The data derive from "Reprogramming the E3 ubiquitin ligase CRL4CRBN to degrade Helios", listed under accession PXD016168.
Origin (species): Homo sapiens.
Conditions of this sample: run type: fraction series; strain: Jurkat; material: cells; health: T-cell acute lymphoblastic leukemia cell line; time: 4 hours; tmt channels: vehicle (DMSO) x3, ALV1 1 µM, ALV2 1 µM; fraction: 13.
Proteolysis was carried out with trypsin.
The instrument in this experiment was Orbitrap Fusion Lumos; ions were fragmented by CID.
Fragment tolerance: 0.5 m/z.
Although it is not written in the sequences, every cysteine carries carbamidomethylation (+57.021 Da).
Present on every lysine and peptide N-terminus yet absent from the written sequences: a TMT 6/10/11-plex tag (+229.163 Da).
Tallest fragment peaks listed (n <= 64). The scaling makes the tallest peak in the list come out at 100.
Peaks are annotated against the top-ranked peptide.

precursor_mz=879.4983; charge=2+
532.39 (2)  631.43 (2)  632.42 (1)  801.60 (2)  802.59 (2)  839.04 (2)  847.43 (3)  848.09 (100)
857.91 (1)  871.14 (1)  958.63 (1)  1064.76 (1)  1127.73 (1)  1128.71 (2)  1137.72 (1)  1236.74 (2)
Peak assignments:
  631.43 b(5)
Likeliest peptide: GSSAVGLTAYVM[Oxidation]K
Certainty: 0.90
Next best: nothing close
Mods: oxidation on M12; Chemical formula: C72[13C]8H134N16[15N]2O23S; Intensity explained: 2%; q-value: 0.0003; From protein: DNA replication licensing factor MCM4 (MCM4, P33991); Measured neutral mass: 1756.982 Da; Order taken from the database: G1-V5, G6-K13